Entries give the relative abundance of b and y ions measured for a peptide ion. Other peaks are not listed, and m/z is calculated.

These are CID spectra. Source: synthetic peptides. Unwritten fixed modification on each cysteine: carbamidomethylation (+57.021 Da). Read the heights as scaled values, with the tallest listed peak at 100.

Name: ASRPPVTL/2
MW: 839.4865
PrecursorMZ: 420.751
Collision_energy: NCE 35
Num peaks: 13
132.102 13 y1
159.076 1 b2
233.150 67 y2
304.679 2 b6++
315.178 21 b3
332.218 3 y3
341.716 7 y6++
355.203 69 b7++
412.230 77 b4
526.324 22 y5
608.352 100 b6
682.425 5 y6
709.399 60 b7

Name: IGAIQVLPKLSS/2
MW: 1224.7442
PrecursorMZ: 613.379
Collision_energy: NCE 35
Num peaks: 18
242.150 15 b3
355.234 9 b4
434.261 6 y4
460.800 3 b9++
483.293 18 b5
492.808 3 y9++
517.342 9 b10++
531.314 100 y5
560.858 38 b11++
582.361 35 b6
644.398 50 y6
695.445 68 b7
743.466 35 y7
792.498 6 b8
871.525 29 y8
920.593 6 b9
984.609 3 y9
1033.677 12 b10

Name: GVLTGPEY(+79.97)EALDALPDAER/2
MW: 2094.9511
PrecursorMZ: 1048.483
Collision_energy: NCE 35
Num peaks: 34
371.229 2 b4
375.199 10 y3
428.250 1 b5
490.226 3 y4
500.259 1 y9++
587.278 100 y5
600.299 2 y11++
654.346 2 b7
700.362 19 y6
771.400 16 y7
786.335 1 y13++
834.861 13 y14++
863.372 11 y15++
886.427 27 y8
897.375 3 b8
913.896 15 y16++
970.438 22 y17++
999.511 22 y9
1019.972 3 y18++
1026.418 13 b9
1070.548 8 y10
1097.455 5 b10
1199.590 7 y11
1210.539 12 b11
1325.566 11 b12
1396.603 15 b13
1442.620 4 y12
1509.687 44 b14
1606.740 1 b15
1668.715 7 y14
1721.767 1 b16
1725.737 6 y15
1792.804 1 b17
1921.847 3 b18

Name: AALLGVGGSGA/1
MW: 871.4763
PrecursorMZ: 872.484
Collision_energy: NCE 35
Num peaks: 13
348.151 4 y5
369.250 4 b4
426.271 11 b5
447.220 17 y6
504.241 49 y7
525.340 79 b6
582.361 31 b7
617.325 40 y8
639.382 38 b8
726.414 100 b9
730.409 43 y9
783.436 49 b10
801.446 7 y10

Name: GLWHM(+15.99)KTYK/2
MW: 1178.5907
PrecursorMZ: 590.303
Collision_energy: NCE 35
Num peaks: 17
310.176 15 y2
357.192 4 b3
411.224 20 y3
412.210 11 y6++
435.718 4 b7++
494.251 28 b4
505.250 100 y7++
517.250 17 b8++
539.319 17 y4
561.792 11 y8++
641.286 11 b5
686.354 22 y5
769.381 17 b6
823.413 43 y6
870.429 6 b7
1009.492 7 y7
1033.492 19 b8

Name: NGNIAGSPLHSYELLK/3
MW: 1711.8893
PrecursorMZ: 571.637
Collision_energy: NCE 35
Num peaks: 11
286.115 6 b3
399.199 11 b4
470.236 3 b5
550.311 6 y9++
593.827 4 y10++
614.289 2 b7
622.338 53 y11++
657.856 100 y12++
714.398 41 y13++
771.420 6 y14++
799.930 4 y15++

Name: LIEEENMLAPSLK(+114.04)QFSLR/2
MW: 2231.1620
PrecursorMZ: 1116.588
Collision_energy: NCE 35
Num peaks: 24
375.235 3 y3
485.261 2 b4
522.303 4 y4
595.338 1 y9++
614.303 1 b5
650.362 6 y5
728.346 3 b6
859.387 9 b7
874.462 2 y14++
892.500 10 y6
929.474 2 b15++
938.983 1 y15++
972.471 6 b8
1003.504 4 y16++
1005.584 2 y7
1043.508 15 b9
1060.046 6 y17++
1092.616 2 y8
1189.669 100 y9
1260.706 34 y10
1340.677 1 b12
1373.790 9 y11
1504.830 2 y12
1618.873 2 y13

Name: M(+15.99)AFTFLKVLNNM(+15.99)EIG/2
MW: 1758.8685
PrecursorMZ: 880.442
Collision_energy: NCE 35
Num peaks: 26
366.148 5 b3
465.201 3 y4
467.196 3 b4
579.244 10 y5
614.264 4 b5
648.344 3 b11++
693.287 33 y6
697.871 3 y12++
721.862 9 b12++
727.348 20 b6
771.405 6 y13++
786.383 99 b13++
806.371 25 y7
842.925 100 b14++
855.443 16 b7
905.440 7 y8
954.512 21 b8
1033.535 17 y9
1067.596 93 b9
1146.619 11 y10
1181.639 18 b10
1293.687 4 y11
1295.682 8 b11
1394.735 5 y12
1442.717 5 b12
1571.760 1 b13